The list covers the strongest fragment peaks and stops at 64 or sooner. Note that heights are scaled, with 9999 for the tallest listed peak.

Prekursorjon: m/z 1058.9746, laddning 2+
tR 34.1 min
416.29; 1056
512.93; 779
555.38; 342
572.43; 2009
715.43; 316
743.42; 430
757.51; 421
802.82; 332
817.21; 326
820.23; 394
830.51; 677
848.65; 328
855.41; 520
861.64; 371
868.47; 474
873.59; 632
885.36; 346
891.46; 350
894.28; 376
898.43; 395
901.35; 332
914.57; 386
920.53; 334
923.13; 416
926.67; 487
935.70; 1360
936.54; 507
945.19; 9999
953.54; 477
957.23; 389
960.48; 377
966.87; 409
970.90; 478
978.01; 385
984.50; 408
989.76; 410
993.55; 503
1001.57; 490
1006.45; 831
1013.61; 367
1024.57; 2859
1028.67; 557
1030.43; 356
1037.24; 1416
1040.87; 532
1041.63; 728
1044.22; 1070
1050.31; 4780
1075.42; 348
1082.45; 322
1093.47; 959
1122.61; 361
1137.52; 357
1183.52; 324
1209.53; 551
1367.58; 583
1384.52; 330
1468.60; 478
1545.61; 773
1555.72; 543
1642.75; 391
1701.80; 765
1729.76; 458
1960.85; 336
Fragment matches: 416.29 is y4, 572.43 is y5 +R, 1024.57 is y9, 743.42 is y14++, 830.51 is y16++ +SS, 945.19 is y19++ +AAS, 891.46 is b10, 1093.47 is b12 +SD, 1545.61 is b16, 1701.80 is b17 +R, 555.38 is y5-NH3, 757.51 is y7-NH3, 920.53 is y8-NH3, 1006.45 is y9-H2O, 1122.61 is y10-NH3, 1209.53 is y11-NH3, 1367.58 is y13-NH3, 1468.60 is y14-NH3, 1555.72 is y15-NH3, 1642.75 is y16-NH3, 1729.76 is y17-NH3, 715.43 is b8-H2O, 873.59 is b10-H2O, 960.48 is b11-H2O, 1075.42 is b12-H2O, 1050.31 is p-H2O++
Possible identities:
  LDAASSSTGTSDSYSDRPSGR (confidence 0.99)
Modifications: none
Chemical formula: C83H133N27O38
Theoretical neutral mass: 2115.9305 Da
Error: +2.0 ppm
Intensity explained: 63%
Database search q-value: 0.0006
Protein match: Protein phosphatase 1 regulatory subunit (PPP1R12B, A0A6J0SPH2)
Position in protein: 886-906
Precursor neutral mass: 2115.935 Da

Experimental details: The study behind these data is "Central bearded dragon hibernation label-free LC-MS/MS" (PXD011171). Species: Pogona vitticeps. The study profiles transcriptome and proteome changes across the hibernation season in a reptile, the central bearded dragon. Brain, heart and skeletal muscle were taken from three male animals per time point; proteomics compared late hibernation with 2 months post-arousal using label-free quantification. The protease used was trypsin. Acquired on Orbitrap Fusion Lumos. Expect fragment mass errors of up to 0.5 m/z.